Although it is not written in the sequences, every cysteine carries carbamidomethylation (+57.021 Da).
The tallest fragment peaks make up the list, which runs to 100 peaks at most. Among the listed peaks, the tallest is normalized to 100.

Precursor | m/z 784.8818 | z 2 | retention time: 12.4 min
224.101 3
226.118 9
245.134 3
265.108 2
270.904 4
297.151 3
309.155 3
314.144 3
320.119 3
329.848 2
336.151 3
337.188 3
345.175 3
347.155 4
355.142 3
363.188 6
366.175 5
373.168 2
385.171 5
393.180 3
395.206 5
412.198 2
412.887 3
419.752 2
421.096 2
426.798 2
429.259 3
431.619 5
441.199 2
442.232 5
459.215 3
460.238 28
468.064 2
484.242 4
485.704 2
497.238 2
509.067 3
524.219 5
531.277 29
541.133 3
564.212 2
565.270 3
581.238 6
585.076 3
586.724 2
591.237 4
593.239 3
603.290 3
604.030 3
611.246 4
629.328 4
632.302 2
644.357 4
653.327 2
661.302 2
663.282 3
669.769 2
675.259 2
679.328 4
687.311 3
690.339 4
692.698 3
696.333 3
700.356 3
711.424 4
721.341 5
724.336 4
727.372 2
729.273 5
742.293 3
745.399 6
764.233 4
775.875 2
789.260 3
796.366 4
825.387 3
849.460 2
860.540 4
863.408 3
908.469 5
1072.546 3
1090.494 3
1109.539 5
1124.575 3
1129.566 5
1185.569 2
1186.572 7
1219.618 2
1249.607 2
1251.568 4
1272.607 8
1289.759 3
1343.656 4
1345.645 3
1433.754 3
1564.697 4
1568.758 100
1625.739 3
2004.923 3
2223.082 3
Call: GPAASGGYYTIAPTDK 0.99
Elemental formula: C70H105N17O24
Matched intensity: 47%
Cleavages seen: 9 of 15
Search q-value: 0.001
Taxon: Halobacterium salinarum
Order not fixed by the main ion series: G1-A3, G6-Y8, T14-K16
Fragment matches: 226.118 is b3+; 297.151 is b4+; 345.175 is y3-H2O+; 363.188 is y3+; 366.175 is b5-H2O+; 385.171 is internal APTD; 442.232 is y4-H2O+; 460.238 is y4+; 531.277 is y5+; 644.357 is y6+; 661.302 is b8+; 745.399 is y7+; 775.875 is precursor-H2O++; 908.469 is y8+; 1109.539 is b12+; 1185.569 is y11+; 1272.607 is y12+; 1343.656 is y13+; 1568.758 is precursor+

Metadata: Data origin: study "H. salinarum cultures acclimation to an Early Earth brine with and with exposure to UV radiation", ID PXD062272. The sample was obtained from Halobacterium salinarum NRC-1. Sample conditions: strain: NRC-1; material: cell envelope extract; extract: cell envelope proteins, tryptic digest. Proteins were subjected to digestion with trypsin. The mass spectrometer used for acquisition was maXis.